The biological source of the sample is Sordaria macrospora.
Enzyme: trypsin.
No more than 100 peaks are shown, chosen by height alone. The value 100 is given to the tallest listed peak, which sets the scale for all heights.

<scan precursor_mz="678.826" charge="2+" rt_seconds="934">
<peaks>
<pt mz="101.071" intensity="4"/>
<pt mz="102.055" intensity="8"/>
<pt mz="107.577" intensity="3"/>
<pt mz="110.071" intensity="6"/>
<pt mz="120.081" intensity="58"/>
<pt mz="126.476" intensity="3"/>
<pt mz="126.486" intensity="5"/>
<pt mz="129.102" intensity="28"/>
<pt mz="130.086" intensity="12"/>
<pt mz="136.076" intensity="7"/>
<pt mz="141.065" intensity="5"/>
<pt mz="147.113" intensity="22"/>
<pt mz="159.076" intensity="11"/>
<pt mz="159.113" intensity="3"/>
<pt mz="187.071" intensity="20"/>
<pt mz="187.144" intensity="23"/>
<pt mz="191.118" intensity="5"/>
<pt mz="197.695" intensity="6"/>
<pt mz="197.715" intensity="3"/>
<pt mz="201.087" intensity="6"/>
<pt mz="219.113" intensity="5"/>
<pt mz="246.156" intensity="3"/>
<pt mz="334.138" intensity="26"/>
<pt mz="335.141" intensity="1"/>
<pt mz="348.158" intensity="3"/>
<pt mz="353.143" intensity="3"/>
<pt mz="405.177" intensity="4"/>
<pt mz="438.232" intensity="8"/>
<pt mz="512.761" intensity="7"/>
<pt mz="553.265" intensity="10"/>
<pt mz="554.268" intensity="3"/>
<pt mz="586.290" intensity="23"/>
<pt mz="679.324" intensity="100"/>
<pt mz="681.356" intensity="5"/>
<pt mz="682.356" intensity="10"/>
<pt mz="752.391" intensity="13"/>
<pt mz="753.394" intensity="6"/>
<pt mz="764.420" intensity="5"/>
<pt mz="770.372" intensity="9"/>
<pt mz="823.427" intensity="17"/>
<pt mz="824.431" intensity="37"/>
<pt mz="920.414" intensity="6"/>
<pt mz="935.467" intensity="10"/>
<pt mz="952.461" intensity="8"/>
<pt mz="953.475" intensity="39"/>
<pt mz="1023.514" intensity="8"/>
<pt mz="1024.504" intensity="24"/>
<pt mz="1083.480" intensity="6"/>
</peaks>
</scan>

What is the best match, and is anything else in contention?
GEFAEAAKDYQK
Probability correct: 99%
Close rivals: none

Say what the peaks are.
101.07,Q immonium
102.06,E immonium
120.08,F immonium
129.10,y1-H2O
130.09,y1-NH3
136.08,Y immonium
147.11,y1
159.08,a2
187.07,b2
191.12,FA-CO internal
201.09,AE internal
219.11,FA internal
334.14,b3
335.14,b3 isotope
405.18,b4
438.23,y3
553.27,y4
554.27,y4 isotope
681.36,y5
752.39,y6
753.39,y6 isotope
823.43,y7
952.46,y8
1023.51,y9

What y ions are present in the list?
y1, y3, y4, y5, y6, y7, y8 and y9.

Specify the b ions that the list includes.
b2, b3 and b4.